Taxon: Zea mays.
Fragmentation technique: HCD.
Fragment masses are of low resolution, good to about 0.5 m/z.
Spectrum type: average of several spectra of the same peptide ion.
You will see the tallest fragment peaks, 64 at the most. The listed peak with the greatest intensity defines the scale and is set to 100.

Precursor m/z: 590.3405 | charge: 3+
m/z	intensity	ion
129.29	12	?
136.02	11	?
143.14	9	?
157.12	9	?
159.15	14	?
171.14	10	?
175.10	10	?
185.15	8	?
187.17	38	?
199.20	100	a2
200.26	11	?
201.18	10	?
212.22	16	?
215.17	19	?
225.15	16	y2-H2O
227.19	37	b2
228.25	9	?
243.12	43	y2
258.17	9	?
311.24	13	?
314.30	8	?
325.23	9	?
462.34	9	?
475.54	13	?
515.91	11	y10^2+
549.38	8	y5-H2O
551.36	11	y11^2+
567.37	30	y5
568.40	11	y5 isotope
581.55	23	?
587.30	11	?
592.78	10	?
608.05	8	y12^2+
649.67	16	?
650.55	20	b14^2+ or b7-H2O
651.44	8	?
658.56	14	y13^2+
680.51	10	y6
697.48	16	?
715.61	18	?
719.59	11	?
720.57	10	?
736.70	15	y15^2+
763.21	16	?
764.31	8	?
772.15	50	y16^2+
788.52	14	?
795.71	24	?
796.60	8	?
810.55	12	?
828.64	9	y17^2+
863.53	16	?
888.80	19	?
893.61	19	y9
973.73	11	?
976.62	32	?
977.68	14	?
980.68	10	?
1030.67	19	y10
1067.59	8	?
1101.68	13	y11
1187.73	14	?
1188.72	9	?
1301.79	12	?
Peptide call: LLAGVTIAHGGVLPNIHS (confident)
Mods: none; Chemical formula: C80H133N23O22; Matched intensity: 43%; Bond coverage: 11 of 17; Order not fixed by the main ion series: G4-V5, G10-V12, P14-I16, H17-S18